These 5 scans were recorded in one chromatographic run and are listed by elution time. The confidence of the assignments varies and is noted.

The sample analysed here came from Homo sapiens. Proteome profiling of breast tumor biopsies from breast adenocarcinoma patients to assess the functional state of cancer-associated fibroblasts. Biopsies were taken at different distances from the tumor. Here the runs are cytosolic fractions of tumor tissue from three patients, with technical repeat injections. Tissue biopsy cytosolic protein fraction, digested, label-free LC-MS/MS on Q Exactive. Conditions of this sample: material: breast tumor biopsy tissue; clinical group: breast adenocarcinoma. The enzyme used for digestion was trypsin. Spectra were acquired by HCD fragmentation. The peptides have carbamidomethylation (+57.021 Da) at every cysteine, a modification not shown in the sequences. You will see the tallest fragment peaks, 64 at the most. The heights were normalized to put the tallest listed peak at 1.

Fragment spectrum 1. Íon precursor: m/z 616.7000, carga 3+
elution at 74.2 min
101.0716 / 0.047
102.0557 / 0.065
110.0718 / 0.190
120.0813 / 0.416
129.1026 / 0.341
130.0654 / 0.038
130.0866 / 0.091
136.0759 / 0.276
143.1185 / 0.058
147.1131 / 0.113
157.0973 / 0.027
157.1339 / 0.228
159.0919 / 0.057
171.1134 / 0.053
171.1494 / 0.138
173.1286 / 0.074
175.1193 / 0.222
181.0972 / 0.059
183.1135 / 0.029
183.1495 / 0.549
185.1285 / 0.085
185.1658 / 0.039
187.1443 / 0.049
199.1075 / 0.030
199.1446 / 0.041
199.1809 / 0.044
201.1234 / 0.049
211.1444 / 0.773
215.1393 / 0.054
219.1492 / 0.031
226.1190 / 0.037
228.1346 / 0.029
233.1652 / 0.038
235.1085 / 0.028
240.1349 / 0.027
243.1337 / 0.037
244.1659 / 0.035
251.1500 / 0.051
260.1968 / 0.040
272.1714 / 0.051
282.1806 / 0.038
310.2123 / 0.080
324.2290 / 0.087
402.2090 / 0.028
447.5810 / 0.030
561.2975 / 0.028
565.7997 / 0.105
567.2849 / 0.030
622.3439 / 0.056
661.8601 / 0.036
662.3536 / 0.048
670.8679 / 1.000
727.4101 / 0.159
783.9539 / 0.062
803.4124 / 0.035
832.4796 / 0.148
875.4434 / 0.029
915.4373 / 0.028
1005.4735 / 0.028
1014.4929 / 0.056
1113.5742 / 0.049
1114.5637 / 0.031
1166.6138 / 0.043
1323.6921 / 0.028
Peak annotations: 175.1193 is y1, 181.0972 is y3^2+, 803.4124 is y7, 402.2090 is y7^2+, 565.7997 is y10^2+, 622.3439 is y11^2+, 670.8679 is y12^2+, 727.4101 is y13^2+, 783.9539 is y14^2+, 832.4796 is y15^2+, 185.1285 is b2, 282.1806 is b3, 915.4373 is y8-17, 1014.4929 is y9-17, 1113.5742 is y10-17, 1323.6921 is y12-17, 661.8601 is y12-18^2+, 662.3536 is y12-17^2+, 157.1339 is a2, 310.2123 is int(PIV), 324.2290 is int(LPL), 101.0716 is immonium Q, 102.0557 is immonium E
Call: ALPLIPIVVEQTGRGER, 90%
Molecular formula: C82H142N24O24 | Neutral mass: 1847.078 Da

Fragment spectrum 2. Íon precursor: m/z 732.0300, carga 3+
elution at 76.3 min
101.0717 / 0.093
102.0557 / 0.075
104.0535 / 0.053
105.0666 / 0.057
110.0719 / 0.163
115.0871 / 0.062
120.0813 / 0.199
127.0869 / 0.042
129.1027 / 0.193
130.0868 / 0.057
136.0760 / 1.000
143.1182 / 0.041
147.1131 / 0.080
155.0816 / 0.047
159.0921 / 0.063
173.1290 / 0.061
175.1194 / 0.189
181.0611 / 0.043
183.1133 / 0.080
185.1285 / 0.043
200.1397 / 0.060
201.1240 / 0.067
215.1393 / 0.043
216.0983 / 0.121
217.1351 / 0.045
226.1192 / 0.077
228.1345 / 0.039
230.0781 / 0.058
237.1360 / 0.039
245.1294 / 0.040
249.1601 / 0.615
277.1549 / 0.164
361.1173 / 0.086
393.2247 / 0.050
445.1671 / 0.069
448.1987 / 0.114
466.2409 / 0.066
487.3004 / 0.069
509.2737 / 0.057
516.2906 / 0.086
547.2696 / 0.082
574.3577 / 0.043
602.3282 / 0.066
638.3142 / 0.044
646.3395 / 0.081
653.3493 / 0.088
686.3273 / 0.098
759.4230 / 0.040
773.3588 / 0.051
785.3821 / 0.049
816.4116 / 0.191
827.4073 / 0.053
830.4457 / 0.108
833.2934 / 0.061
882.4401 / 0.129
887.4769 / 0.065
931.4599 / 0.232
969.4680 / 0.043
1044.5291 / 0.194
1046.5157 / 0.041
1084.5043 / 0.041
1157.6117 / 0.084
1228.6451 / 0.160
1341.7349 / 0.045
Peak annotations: 175.1194 is y1, 516.2906 is y4, 653.3493 is y5, 816.4116 is y6, 1044.5291 is y8, 1157.6117 is y9, 1228.6451 is y10, 1341.7349 is y11, 277.1549 is b2, 249.1601 is a2, 173.1290 is int(IS-28), 183.1133 is int(IS-18), 185.1285 is int(IA), 200.1397 is int(QV-28), 201.1240 is int(IS), 216.0983 is int(SQ), 228.1345 is int(QV), 230.0781 is int(ND), 361.1173 is int(NDM), 445.1671 is int(SQND), 101.0717 is immonium Q, 104.0535 is immonium M, 110.0719 is immonium H, 136.0760 is immonium Y
Call: YISQNDMIAILDYHNQVR as its M+1 isotope, 90%
Molecular formula: C96H149N27O30S | Neutral mass: 2193.068 Da (M+1 peak)

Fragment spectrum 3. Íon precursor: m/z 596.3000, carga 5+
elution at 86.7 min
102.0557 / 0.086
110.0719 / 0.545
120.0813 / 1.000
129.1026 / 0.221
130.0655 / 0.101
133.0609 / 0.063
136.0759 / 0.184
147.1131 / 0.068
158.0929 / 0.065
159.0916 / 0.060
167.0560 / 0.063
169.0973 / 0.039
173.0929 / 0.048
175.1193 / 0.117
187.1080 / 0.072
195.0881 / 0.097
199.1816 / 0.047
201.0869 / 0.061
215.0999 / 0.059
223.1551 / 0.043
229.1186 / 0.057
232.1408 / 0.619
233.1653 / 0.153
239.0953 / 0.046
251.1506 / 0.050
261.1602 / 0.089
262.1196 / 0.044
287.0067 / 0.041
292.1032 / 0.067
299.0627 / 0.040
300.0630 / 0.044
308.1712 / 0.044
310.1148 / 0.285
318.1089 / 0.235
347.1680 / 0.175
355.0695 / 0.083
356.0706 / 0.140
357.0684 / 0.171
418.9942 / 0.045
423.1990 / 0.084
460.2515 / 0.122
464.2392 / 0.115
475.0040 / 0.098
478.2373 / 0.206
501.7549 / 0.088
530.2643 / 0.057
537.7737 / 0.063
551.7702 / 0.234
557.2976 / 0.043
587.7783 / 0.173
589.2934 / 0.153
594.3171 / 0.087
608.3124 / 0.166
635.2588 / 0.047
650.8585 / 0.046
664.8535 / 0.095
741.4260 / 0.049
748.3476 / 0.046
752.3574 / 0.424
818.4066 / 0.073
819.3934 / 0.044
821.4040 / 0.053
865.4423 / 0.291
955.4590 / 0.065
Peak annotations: 175.1193 is y1, 232.1408 is y2, 347.1680 is y3, 460.2515 is y4, 589.2934 is y5, 752.3574 is y6, 865.4423 is y7, 501.7549 is y8^2+, 530.2643 is y9^2+, 587.7783 is y10^2+, 215.0999 is b2, 557.2976 is b5, 818.4066 is b7, 955.4590 is b8, 478.2373 is b8^2+, 551.7702 is b9^2+, 608.3124 is b10^2+, 664.8535 is b11^2+, 158.0929 is y1-17, 187.1080 is a2, 195.0881 is int(GH), 223.1551 is int(HL-28), 229.1186 is int(LD), 233.1653 is int(FI-28), 251.1506 is int(HL), 261.1602 is int(FI), 262.1196 is int(NF), 308.1712 is int(GHL), 310.1148 is int(DGH), 423.1990 is int(DGHL), 102.0557 is immonium E, 110.0719 is immonium H, 120.0813 is immonium F, 136.0759 is immonium Y
Call: VDDKVNFHFILFNNVDGHLYELDGR as its M+1 isotope, 90%
Molecular formula: C136H198N36O40 | Neutral mass: 2976.464 Da (M+1 peak)

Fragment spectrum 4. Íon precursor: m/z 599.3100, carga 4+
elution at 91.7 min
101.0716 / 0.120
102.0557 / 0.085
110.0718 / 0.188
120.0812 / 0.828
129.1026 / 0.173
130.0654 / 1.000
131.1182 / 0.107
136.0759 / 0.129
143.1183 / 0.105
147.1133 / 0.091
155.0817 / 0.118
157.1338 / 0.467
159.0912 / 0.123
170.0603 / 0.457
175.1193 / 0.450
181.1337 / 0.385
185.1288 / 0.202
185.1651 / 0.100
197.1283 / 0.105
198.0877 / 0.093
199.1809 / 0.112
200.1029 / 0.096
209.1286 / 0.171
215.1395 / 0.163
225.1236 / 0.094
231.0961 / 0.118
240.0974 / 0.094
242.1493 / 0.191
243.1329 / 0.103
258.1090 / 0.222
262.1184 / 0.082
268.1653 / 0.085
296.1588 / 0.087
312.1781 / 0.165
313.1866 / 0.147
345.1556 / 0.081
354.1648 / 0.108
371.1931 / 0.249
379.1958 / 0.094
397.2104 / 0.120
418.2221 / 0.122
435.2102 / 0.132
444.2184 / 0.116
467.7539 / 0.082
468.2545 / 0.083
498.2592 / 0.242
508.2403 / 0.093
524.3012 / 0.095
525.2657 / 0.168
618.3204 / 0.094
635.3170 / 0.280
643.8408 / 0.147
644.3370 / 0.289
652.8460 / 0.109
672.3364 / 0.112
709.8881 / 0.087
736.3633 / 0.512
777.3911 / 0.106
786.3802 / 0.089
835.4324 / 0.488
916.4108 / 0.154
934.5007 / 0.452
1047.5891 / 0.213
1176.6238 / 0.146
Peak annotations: 175.1193 is y1, 312.1781 is y2, 498.2592 is y3, 635.3170 is y4, 736.3633 is y5, 835.4324 is y6, 418.2221 is y6^2+, 934.5007 is y7, 467.7539 is y7^2+, 1047.5891 is y8, 524.3012 is y8^2+, 1176.6238 is y9, 652.8460 is y10^2+, 200.1029 is b2, 313.1866 is b3, 643.8408 is y10-18^2+, 644.3370 is y10-17^2+, 296.1588 is b3-17, 397.2104 is b4-17, 525.2657 is b5-18, 672.3364 is b6-18, 101.0716 is a1, 157.1338 is int(AL-28), 185.1288 is int(AL), 197.1283 is int(LT-18), 215.1395 is int(LT), 225.1236 is int(EI-18), 231.0961 is int(TE), 240.0974 is int(QE-18), 242.1493 is int(IQ), 243.1329 is int(EI), 258.1090 is int(QE), 371.1931 is int(IQE), 102.0557 is immonium E, 110.0718 is immonium H, 120.0812 is immonium F, 159.0912 is immonium W, 468.2545 is y7^2+ M+1
Call: QALTEFN[+0.9840]TAIQEIVVTHWHR, 65%; else QALTEFNTAIQ[+0.9840]EIVVTHWHR, 25%; else QALTEFNTAIQEIVVTHWHR as its M+1 isotope, 5%
Neutral mass: 2393.211 Da

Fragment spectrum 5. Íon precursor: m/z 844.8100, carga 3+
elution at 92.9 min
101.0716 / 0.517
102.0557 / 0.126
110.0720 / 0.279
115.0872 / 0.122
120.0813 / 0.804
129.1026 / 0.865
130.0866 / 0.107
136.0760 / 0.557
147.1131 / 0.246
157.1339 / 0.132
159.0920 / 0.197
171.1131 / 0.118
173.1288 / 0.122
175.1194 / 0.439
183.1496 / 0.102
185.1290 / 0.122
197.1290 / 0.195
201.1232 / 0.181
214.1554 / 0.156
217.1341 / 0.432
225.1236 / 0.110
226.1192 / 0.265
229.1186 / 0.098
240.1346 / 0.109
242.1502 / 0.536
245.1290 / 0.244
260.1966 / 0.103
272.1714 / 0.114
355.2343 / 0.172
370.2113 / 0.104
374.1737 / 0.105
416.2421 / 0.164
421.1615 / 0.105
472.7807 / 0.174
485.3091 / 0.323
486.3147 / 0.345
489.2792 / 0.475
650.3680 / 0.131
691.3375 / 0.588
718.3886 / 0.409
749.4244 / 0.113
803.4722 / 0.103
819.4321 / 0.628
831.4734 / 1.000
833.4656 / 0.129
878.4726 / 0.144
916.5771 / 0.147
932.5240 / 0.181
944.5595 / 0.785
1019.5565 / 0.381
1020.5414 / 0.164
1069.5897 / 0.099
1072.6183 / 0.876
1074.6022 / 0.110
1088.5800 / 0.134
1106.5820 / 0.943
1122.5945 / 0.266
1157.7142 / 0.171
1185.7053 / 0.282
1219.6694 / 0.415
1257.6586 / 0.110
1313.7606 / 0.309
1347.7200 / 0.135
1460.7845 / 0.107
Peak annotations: 175.1194 is y1, 489.2792 is y4, 691.3375 is y6, 819.4321 is y7, 932.5240 is y8, 1019.5565 is y9, 1106.5820 is y10, 1219.6694 is y11, 1347.7200 is y12, 718.3886 is b6, 831.4734 is b7, 416.2421 is b7^2+, 944.5595 is b8, 472.7807 is b8^2+, 1072.6183 is b9, 1185.7053 is b10, 1313.7606 is b11, 1088.5800 is y10-18, 1157.7142 is a10, 157.1339 is int(LA-28), 173.1288 is int(IS-28), 185.1290 is int(LA), 201.1232 is int(IS), 214.1554 is int(IQ-28), 242.1502 is int(IQ), 355.2343 is int(LIQ), 370.2113 is int(QLQ), 101.0716 is immonium Q, 120.0813 is immonium F
Call: [+42.0106]-TSFRLALIQLQISSIKSDNVTR, 99%
Molecular formula: C111H190N32O35 | Neutral mass: 2531.408 Da